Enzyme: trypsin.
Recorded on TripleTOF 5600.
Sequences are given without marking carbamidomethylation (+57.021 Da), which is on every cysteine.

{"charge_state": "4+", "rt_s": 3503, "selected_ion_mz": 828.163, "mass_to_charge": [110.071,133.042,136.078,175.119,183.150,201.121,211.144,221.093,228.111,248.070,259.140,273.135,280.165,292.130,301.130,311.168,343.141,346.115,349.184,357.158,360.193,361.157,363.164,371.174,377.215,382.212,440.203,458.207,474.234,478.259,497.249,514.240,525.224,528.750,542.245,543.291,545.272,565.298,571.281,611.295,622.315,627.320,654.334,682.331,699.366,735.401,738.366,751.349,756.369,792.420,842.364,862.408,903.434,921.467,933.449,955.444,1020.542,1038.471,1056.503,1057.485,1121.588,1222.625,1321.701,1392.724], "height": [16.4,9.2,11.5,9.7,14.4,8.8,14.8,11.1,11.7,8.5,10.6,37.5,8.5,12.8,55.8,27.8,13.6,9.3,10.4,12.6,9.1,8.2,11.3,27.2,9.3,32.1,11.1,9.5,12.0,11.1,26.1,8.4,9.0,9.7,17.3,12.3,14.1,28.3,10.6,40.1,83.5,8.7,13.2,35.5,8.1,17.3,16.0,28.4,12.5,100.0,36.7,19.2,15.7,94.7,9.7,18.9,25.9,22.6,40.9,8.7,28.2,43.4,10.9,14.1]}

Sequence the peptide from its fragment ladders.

The precursor at m/z 828.163, charge 4+, has a neutral mass of 3308.623 Da.

y series | from C-terminus | start H2O + H+ (19.018):
y1 175.119: +156.101 = R
y3 377.215: +202.096 = a gap that fits A + M, or T + T (order open)
y4 478.259: +101.044 = T
y5 565.298: +87.039 = S
y6 622.315: +57.017 = G
y7 735.401: +113.086 = L/I
y8 792.420: +57.019 = G
y9 921.467: +129.047 = E
y10 1020.542: +99.075 = V
y11 1121.588: +101.046 = T
y12 1222.625: +101.037 = T
y13 1321.701: +99.076 = V
y14 1392.724: +71.023 = A
End of the y ladder to MH+: 1916.91 = a gap, left open

b series, read from the N-terminus, beginning at a proton (1.007):
b2 301.130: +300.123 = a gap that fits H + Y, or N + W (order open)
b4 497.249: +196.119 = a gap that fits P + V (order open)
b5 611.295: +114.046 = N
b6 682.331: +71.036 = A
b7 842.364: +160.033 = C(+57.02)
b8 955.444: +113.080 = L/I
b9 1056.503: +101.059 = T

The complement of y 1392.724 lies 861.41 from b 1056.503: a gap, left open

The steps fix <300.123><196.119>NACLT<861.41>AVTTVEGLGST<202.096>R, where a mass stands for residues that they leave open. Each L may be isoleucine.

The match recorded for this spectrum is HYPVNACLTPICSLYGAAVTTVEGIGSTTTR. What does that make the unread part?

HY accounts for the 300.123 gap (calc. 300.122).
PV accounts for the 196.119 gap (calc. 196.121).
PIC(cam)SLYGA accounts for the 861.41 gap (calc. 861.405).
TT accounts for the 202.096 gap (calc. 202.095).
Its calculated mass is 3308.617 Da, and the precursor gives 3308.623.

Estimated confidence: confident, 99%
Labelled peaks:
792.420	y8+
921.467	y9+
622.315	y6+
301.130	b2+
1222.625	y12+
1056.503	b9+
611.295	b5+
273.135	a2+
842.364	b7+
682.331	b6+
565.298	y5+
1121.588	y11+
371.174	int PIC
497.249	b4+
1020.542	y10+
1038.471	b9-H2O+
955.444	b8+
735.401	y7+
110.071	imm H
211.144	int PI
183.150	int PI-CO
1392.724	y14+
343.141	int ICS-H2O
654.334	a6+
292.130	int YGA
474.234	int YPVN
136.078	imm Y
363.164	int YGAA
221.093	int YG
478.259	y4+
1321.701	y13+
259.140	y2-NH3+
175.119	y1+
528.750	b9++
458.207	int PICS
377.215	y3+
133.042	imm C(cam)
360.193	y3-NH3+
248.070	int CS
361.157	int ICS